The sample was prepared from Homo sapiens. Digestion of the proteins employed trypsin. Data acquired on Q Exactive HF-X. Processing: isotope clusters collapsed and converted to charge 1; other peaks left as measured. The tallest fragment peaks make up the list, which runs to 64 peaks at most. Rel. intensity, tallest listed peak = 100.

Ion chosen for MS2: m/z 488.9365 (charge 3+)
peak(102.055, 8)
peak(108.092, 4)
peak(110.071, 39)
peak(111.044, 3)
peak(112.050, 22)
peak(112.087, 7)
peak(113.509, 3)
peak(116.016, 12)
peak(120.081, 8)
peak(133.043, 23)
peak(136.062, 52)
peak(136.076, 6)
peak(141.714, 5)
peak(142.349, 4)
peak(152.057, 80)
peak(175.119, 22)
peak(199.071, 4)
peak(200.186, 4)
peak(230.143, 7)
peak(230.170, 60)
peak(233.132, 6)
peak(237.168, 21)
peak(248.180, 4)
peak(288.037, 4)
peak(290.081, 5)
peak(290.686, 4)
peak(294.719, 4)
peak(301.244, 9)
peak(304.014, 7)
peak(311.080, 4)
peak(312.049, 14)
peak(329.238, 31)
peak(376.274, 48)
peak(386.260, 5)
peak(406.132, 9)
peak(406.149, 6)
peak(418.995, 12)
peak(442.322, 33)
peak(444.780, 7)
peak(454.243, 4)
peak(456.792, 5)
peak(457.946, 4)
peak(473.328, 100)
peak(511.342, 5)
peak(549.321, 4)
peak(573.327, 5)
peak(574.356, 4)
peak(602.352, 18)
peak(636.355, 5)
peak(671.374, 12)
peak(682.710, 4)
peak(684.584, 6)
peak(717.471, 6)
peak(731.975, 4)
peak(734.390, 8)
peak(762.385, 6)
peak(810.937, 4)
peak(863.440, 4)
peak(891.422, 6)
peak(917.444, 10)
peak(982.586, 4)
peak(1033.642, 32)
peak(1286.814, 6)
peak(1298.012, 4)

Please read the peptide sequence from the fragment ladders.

From precursor m/z 488.9365 and charge 3+, the neutral mass comes to 1463.788 Da.

y ions in order from the C-terminus, measured from water plus a proton (19.018):
y1 376.274: +357.256 = K(+229.16)
y2 473.328: +97.054 = P
y(n) 863.440: +390.112 = a gap, left open
End of the y ladder to MH+: 601.35 = a gap, left open

With a proton (1.007) as the starting point, the b ladder from the N-terminus reads:
b1 329.238: +328.231 = V with the terminal +229.16
b2 442.322: +113.084 = L/I
b3 602.352: +160.030 = C(+57.02)
b4 762.385: +160.033 = C(+57.02)
b5 891.422: +129.037 = E
Last b ion to MH+ minus water: 555.36 = a gap, left open

Joining the ladders at b 891.422 and y 473.328: 101.05 = T

Match: [TMT6plex]-VLC[Carbamidomethyl]C[Carbamidomethyl]ETPK[TMT6plex], calculated mass 1463.788 Da. Telling L from I takes more than these masses.

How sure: high
Fragment ions:
| m/z | ion |
|---|---|
| 473.33 | y2 |
| 230.17 | tag ion |
| 376.27 | y1 |
| 442.32 | b2 |
| 329.24 | b1 |
| 133.04 | imm(C(cam)) |
| 237.17 | y2 2+ |
| 602.35 | b3 |
| 301.24 | a1 |
| 102.06 | imm(E) |
| 734.39 | a4 |
| 891.42 | b5 |
| 762.39 | b4 |
| 574.36 | a3 |
| 863.44 | y5 |